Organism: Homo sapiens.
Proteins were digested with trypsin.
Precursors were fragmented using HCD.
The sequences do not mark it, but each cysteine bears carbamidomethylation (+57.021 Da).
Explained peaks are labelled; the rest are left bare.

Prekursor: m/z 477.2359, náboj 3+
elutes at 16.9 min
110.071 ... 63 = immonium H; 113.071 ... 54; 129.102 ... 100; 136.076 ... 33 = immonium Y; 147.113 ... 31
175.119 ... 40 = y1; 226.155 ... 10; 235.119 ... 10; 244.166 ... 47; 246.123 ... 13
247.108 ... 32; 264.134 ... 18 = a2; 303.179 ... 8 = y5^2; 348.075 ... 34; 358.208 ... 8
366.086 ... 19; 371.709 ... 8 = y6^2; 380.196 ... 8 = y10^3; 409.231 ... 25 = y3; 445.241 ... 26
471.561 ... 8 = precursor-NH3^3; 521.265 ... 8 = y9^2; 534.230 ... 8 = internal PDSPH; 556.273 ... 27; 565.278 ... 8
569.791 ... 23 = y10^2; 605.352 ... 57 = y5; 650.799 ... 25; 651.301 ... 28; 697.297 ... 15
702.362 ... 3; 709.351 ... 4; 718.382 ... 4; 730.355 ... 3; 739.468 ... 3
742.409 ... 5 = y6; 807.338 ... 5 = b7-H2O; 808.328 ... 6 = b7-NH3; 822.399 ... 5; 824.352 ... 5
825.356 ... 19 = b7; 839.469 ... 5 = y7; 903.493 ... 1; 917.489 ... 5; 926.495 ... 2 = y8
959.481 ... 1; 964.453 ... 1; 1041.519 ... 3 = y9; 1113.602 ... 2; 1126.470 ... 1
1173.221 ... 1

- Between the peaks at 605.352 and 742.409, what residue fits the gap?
  Subtraction gives 137.057, which matches the residue mass of histidine (H) (137.059).

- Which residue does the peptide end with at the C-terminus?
  Arginine, i.e. R.

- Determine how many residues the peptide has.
  Residue count: 12.

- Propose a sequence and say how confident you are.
  1. QYPDSPHPVPHR [almost certain]